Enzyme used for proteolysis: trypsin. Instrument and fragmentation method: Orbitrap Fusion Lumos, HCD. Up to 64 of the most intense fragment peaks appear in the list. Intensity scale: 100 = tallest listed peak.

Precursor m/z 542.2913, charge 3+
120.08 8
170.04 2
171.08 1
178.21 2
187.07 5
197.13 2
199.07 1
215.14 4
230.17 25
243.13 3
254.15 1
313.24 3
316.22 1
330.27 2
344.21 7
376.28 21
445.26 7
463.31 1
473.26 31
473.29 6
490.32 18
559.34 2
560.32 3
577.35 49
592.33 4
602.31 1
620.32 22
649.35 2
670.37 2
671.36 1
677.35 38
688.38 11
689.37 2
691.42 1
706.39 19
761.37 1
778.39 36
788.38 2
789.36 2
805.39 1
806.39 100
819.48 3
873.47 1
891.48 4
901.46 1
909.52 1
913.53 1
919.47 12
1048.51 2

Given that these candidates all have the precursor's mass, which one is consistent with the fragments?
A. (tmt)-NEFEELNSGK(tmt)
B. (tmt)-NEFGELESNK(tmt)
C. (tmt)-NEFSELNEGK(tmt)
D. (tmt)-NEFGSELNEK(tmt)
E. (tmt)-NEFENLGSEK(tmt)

B, (tmt)-NEFGELESNK(tmt).

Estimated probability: 0.99
Matched peaks: 120.08 is imm. F | 187.07 is int. GE | 215.14 is int. EL-CO | 230.17 is cleaved tag | 243.13 is int. EL | 316.22 is a1 | 344.21 is b1 | 376.28 is y1 | 445.26 is a2 | 473.26 is b2 | 473.29 is y2-NH3 | 490.32 is y2 | 559.34 is y3-H2O | 560.32 is y3-NH3 | 577.35 is y3 | 592.33 is a3 | 602.31 is b3-H2O | 620.32 is b3 | 649.35 is a4 | 677.35 is b4 | 688.38 is y4-H2O | 689.37 is y4-NH3 | 706.39 is y4 | 778.39 is a5 | 788.38 is b5-H2O | 789.36 is b5-NH3 | 806.39 is b5 | 819.48 is y5 | 891.48 is a6 | 901.46 is b6-H2O | 919.47 is b6 | 1048.51 is b7